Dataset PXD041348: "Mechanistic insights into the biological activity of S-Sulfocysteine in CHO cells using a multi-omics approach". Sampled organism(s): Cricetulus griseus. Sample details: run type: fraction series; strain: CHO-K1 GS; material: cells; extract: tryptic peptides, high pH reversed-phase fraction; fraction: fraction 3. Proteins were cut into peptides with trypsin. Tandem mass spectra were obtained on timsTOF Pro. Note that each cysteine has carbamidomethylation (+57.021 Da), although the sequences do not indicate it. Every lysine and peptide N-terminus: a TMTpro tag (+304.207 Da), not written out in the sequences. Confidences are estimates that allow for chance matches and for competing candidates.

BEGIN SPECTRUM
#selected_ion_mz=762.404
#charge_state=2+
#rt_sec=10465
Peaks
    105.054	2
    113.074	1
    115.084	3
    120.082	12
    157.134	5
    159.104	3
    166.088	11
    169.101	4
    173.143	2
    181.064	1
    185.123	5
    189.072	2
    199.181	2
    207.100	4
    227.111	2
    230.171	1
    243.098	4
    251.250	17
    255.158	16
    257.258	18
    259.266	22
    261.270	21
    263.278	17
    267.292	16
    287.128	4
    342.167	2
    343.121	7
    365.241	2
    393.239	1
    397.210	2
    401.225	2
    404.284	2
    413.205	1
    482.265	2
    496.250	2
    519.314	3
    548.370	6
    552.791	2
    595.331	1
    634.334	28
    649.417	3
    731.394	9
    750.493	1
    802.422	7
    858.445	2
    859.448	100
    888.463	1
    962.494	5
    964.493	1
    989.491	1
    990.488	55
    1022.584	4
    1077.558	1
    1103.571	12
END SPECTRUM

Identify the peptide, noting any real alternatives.
VDDPAGMLLAAF
How sure: secure

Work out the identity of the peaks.
859.448 is b6; 990.488 is b7; 634.334 is b3; 120.082 is imm. F; 1103.571 is b8; 166.088 is y1; 731.394 is b4; 802.422 is b5; 962.494 is a7; 519.314 is b2; 404.284 is b1

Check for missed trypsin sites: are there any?
None present.